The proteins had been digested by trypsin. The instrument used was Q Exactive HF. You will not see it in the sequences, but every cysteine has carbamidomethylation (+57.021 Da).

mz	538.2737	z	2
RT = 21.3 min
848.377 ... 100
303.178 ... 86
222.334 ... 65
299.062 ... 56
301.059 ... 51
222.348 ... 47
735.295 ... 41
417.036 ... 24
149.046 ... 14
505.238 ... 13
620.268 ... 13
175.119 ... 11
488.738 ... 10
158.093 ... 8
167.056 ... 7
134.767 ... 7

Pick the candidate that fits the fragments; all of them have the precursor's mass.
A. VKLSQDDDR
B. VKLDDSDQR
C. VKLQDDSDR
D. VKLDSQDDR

Best fit: B

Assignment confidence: firm, 99%
Ion assignments:
158.093 → y1-NH3
175.119 → y1
303.178 → y2
488.738 → y8²⁺
505.238 → y4
620.268 → y5
735.295 → y6
848.377 → y7